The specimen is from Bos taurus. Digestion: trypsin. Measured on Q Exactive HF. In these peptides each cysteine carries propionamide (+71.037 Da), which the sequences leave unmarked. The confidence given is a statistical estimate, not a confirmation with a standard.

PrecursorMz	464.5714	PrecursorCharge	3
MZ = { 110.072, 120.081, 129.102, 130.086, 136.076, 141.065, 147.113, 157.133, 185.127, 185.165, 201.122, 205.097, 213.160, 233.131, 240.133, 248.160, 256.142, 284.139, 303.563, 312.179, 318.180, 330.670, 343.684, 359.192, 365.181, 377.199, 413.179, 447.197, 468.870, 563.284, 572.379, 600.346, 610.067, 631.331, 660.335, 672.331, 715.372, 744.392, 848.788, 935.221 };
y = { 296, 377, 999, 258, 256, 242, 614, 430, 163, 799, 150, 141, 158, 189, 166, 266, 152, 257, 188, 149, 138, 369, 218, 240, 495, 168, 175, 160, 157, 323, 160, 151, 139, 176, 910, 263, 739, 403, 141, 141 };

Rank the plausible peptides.
M[Oxidation]LKQNTPWETK (0.99)

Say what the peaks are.
y1-H2O 129.102; y5 660.335; y1 147.113; y5(2+) 330.670; y4 563.284; y2 248.160; y1-NH3 130.086; y3-H2O 359.192; a2 233.131; b5 631.331; int PWE 413.179; y3 377.199

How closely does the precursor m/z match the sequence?
The m/z should be 464.5711 in theory, so the error is +0.6 ppm.

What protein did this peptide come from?
ATP synthase F(0) complex subunit 8 (MT-ATP8, P03929), residues 44 to 54; the same sequence is also encoded elsewhere (other genes: 1).

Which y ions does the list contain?
y1, y2, y3, y4 and y5.